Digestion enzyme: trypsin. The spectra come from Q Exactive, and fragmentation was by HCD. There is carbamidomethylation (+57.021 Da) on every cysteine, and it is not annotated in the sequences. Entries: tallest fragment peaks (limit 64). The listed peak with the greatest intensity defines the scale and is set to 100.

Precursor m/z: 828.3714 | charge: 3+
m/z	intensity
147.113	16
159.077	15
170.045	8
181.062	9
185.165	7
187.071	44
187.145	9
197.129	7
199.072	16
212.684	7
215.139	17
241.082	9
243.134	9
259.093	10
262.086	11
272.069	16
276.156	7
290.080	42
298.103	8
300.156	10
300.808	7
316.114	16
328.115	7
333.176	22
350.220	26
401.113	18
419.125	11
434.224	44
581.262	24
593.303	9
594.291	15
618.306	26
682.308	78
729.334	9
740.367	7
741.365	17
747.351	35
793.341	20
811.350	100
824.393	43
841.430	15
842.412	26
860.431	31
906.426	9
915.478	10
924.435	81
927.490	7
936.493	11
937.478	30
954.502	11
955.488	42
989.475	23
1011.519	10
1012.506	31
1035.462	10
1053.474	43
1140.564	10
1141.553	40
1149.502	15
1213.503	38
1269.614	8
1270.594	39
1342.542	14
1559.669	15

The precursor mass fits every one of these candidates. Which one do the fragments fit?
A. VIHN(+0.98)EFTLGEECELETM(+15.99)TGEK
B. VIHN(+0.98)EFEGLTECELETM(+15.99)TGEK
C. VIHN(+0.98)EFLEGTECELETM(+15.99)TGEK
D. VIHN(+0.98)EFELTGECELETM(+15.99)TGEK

Answer A: VIHN(+0.98)EFTLGEECELETM(+15.99)TGEK.

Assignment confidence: 95%
Ion assignments:
y1: 147.113
internal TG: 159.077
a2: 185.165
internal GE: 187.071
internal TL-CO: 187.145
internal TL-H2O: 197.129
internal TL: 215.139
internal EE-H2O: 241.082
internal EL: 243.134
internal EE: 259.093
internal EC-CO: 262.086
internal EC-H2O: 272.069
y2: 276.156
internal EC: 290.080
internal GEE-H2O: 298.103
internal LGE: 300.156
internal GEE: 316.114
y3: 333.176
b3: 350.220
internal EEC-H2O: 401.113
internal EEC: 419.125
y4: 434.224
y5: 581.262
b5: 594.291
y6-CH4SO: 618.306
y6: 682.308
b6: 741.365
y7-CH4SO: 747.351
y7-H2O: 793.341
y7: 811.350
b7-H2O: 824.393
b7: 842.412
y8-CH4SO: 860.431
y8-H2O: 906.426
y8: 924.435
a8: 927.490
b8-H2O: 937.478
b8: 955.488
y9-CH4SO: 989.475
b9: 1012.506
y9-H2O: 1035.462
y9: 1053.474
b10: 1141.553
y10-CH4SO: 1149.502
y10: 1213.503
b11: 1270.594
y11: 1342.542
b13: 1559.669